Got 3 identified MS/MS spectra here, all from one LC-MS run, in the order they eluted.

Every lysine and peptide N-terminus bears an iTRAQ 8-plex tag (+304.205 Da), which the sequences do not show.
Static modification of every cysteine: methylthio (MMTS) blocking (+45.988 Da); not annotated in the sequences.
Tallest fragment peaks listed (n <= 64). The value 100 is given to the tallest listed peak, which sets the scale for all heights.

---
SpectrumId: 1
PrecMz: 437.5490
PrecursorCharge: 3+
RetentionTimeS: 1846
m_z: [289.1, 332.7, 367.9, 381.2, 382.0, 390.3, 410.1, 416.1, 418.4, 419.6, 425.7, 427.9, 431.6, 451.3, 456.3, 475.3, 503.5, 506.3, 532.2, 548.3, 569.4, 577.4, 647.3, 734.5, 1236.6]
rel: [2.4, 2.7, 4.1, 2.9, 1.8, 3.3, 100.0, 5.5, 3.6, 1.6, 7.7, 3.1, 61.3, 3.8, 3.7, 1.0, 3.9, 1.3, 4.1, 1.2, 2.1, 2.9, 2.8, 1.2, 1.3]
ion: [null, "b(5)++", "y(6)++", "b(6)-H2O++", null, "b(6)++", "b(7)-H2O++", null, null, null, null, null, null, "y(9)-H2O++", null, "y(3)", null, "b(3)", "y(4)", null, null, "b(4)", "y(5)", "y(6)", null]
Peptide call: SGGASDGNWR [fairly confident]

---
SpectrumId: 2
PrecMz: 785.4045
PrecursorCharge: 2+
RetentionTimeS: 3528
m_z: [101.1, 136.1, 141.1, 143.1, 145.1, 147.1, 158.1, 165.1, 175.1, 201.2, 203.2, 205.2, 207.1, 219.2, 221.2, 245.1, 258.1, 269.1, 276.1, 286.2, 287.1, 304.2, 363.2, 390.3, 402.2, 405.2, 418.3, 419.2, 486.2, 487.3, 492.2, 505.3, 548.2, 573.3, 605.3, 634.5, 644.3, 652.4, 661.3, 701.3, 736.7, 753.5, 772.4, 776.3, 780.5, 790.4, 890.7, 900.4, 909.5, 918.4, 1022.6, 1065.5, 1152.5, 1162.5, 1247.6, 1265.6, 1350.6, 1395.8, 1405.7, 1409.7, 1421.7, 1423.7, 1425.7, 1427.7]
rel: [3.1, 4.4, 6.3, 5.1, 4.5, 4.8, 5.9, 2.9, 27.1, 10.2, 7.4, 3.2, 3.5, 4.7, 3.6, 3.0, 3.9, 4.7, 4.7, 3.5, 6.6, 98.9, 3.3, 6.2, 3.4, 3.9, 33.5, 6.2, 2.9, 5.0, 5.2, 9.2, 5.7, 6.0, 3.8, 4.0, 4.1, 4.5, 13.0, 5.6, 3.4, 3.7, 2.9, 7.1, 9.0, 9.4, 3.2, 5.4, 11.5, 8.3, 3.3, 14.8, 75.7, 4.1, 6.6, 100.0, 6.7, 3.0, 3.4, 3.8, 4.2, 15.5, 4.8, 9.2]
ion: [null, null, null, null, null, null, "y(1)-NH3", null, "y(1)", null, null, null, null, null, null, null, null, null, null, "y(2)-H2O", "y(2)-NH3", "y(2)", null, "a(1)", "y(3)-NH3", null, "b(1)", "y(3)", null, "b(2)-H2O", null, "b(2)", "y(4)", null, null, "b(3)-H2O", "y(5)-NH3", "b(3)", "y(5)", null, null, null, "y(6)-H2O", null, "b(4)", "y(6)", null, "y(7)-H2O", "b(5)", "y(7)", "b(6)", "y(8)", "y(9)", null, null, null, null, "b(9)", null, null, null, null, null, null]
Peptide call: ISFQELEDER [confident]

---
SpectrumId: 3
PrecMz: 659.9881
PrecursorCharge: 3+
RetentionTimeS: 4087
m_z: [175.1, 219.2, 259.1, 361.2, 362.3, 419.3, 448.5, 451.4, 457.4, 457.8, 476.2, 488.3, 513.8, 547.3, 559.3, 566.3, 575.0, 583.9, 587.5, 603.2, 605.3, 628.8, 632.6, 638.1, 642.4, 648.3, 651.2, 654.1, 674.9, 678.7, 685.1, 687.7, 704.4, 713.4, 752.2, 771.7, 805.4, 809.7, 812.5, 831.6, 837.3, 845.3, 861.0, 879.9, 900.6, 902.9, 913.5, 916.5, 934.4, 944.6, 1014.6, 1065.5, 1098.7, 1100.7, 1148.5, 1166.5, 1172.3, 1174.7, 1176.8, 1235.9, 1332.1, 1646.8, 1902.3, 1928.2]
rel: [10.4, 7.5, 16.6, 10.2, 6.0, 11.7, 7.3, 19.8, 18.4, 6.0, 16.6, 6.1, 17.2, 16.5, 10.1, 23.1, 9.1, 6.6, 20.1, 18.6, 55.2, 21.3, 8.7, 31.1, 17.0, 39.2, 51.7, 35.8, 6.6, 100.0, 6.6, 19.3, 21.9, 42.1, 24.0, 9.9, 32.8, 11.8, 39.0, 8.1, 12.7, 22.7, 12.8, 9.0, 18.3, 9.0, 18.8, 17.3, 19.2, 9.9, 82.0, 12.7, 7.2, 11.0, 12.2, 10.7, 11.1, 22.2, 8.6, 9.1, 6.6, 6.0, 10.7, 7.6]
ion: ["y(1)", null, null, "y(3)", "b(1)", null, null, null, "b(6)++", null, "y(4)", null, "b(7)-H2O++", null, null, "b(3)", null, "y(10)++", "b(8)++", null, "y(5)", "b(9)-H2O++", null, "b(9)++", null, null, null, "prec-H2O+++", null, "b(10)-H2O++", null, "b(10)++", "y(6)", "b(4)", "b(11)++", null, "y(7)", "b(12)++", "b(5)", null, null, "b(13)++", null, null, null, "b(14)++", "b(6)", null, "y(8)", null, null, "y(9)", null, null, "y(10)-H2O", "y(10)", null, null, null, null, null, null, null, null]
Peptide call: GFGFVTMETVEDADR [confident]

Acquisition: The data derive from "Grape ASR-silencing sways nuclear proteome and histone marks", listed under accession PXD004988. This sample is of Vitis vinifera origin. Sample details: strain: 41B embryogenic cell line; material: nuclei of embryogenic suspension cells; medium: half-strength MS medium with glycerol, maltose and naphthoxyacetic acid; extract: NaCl fraction (nucleosolic proteins); itraq mix: wild type (4 channels) and VvMSA-RNAi (4 channels). The proteins had been digested by trypsin. Run on LTQ Orbitrap Velos. Fragments were measured at unit resolution, so match them within 0.5 m/z.